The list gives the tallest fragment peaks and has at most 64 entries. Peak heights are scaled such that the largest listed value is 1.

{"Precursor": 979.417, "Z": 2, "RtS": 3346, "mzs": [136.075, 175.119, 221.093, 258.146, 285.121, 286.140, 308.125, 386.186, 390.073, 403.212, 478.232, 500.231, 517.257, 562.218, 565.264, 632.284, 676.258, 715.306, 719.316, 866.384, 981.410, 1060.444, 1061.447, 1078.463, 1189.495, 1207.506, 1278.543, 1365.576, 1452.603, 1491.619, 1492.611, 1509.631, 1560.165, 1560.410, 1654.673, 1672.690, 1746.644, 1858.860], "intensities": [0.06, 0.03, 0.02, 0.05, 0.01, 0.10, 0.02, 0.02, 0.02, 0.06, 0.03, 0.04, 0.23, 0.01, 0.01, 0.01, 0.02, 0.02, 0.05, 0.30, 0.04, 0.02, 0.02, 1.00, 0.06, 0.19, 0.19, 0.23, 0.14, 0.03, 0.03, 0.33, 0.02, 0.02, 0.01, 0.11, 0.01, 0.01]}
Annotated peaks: 175.12 = y1 +R, 403.21 = y3 +PM, 517.26 = y4 +N, 632.28 = y5 +D, 719.32 = y6 +S, 866.38 = y7 +F, 981.41 = y8 +D, 1078.46 = y9 +P, 1207.51 = y10 +E, 1278.54 = y11 +A, 1365.58 = y12 +S, 1452.60 = y13 +S, 1509.63 = y14 +G, 1672.69 = y15 +Y, 286.14 = b3 +DGI, 386.19 = y3-NH3, 500.23 = y4-NH3, 1060.44 = y9-H2O, 1189.50 = y10-H2O, 1491.62 = y14-H2O, 1492.61 = y14-NH3, 1654.67 = y15-H2O, 258.15 = a3, 221.09 = internal-YG, 308.13 = internal-YGS, 562.22 = internal-PDFSD, 676.26 = internal-PDFSDN, 136.08 = Y immonium, 1061.45 = y9-H2O isotope
Interpretation: DGIYGSSAEPDFSDNPMR - near certain
Formula: C82H120N22O32S
Monoisotopic mass: 1956.8160 Da
Share of listed intensity explained: 96%
Cleavages seen: 14 of 17
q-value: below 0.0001
Measured neutral mass: 1956.819 Da

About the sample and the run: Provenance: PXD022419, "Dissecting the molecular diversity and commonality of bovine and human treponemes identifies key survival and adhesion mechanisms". Recorded for this sample: organism: Treponema phagedenis; material: cell pellet. Digestion protease: trypsin. Acquired on Q Exactive.